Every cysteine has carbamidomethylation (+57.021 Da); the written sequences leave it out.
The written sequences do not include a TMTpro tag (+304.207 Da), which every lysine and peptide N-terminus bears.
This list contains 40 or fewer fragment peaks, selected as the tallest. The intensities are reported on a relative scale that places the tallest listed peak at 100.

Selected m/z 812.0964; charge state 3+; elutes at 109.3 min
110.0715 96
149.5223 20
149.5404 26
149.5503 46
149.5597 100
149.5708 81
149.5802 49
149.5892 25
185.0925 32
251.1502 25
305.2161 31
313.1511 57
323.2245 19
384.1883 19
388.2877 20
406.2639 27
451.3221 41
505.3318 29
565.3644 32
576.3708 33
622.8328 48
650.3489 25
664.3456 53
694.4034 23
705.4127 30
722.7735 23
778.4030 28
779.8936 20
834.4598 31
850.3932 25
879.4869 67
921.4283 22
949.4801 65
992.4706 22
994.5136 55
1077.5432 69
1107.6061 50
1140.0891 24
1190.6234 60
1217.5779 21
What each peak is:
110.07 → imm H
251.15 → int(LH)
305.22 → tag ion
406.26 → b1
451.32 → y1
505.33 → b2
565.36 → y2
576.37 → b3
622.83 → y8(2+)
664.35 → b9(2+)
694.40 → y3
705.41 → b4
778.40 → b11(2+)
834.46 → b5
879.49 → y5
949.48 → b6
994.51 → y6
1077.54 → b7
1107.61 → y7
1190.62 → b8
Rank 1: TVAEEDQLHLDGQENK
Posterior probability: 0.99
Modifications: only the fixed ones; Calculated monoisotopic mass: 2433.2633 Da; Mass error: +1.7 ppm; Bond coverage: 14 of 15; Neutral mass: 2433.267 Da

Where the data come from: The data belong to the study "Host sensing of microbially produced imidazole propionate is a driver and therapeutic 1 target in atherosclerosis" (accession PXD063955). Taxon: Mus musculus. The proteins underwent trypsin digestion. The measurements used Orbitrap Fusion as the mass spectrometer and HCD for fragmentation.